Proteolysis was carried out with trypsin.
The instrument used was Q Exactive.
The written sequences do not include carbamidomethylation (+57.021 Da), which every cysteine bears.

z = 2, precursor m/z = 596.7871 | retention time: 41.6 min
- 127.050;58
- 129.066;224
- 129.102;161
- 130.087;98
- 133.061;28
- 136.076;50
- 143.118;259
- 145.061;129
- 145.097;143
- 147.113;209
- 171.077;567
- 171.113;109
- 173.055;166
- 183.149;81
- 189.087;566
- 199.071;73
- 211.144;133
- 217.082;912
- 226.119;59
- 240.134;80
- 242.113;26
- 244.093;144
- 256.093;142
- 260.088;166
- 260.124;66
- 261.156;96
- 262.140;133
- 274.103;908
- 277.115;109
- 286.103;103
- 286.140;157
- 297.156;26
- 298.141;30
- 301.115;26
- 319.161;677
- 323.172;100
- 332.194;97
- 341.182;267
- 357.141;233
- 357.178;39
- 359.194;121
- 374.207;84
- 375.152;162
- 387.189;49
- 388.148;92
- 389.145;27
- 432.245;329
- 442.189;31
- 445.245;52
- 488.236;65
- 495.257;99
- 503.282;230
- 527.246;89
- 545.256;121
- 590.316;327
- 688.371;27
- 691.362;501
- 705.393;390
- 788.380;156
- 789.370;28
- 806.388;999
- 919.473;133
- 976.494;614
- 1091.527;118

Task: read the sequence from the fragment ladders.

With a charge of 2+, the precursor at m/z 596.7871 amounts to 1191.560 Da as a neutral molecule.

y ladder from the C-terminus, baseline water + proton = 19.018:
y1 147.113: +128.095 = K
y2 262.140: +115.027 = D
y3 319.161: +57.021 = G
y4 432.245: +113.084 = L/I
y5 503.282: +71.037 = A
y6 590.316: +87.034 = S
y7 691.362: +101.046 = T
y8 806.388: +115.026 = D
y9 919.473: +113.085 = L/I
y10 976.494: +57.021 = G
y11 1091.527: +115.033 = D
What remains between the final y ion and the whole peptide (MH+)? 101.04 = T

The b ladder begins at 1.007 (a proton) and is read from the N-terminus:
b2 217.082: +216.075 = a gap consistent with D + T, or E + S
b3 274.103: +57.021 = G
b4 387.189: +113.086 = L/I

TDGLDTSAIGDK, calculated mass 1191.562 Da, is the peptide that was matched. Note that the steps do not separate L from I.

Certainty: very high, 99%
Peak identities: 147.11 y1, 262.14 y2, 319.16 y3, 432.25 y4, 503.28 y5, 590.32 y6, 691.36 y7, 806.39 y8, 919.47 y9, 976.49 y10, 1091.53 y11, 217.08 b2, 274.10 b3, 387.19 b4, 129.10 y1-18, 130.09 y1-17, 788.38 y8-18, 789.37 y8-17, 199.07 b2-18, 256.09 b3-18, 189.09 a2, 359.19 a4, 143.12 internal GL-28, 171.11 internal GL, 173.06 internal DG, 242.11 internal TSA-18, 260.12 internal TSA, 286.14 internal DGL, 357.18 internal AIGD, 375.15 internal DTSA
Probable second peptide in the scan: SGDQVPLYANK (2+, m/z 596.30): 145.06 b2, 260.09 b3, 261.16 y2, 332.19 y3, 388.15 b4, 495.26 y4, 705.39 y6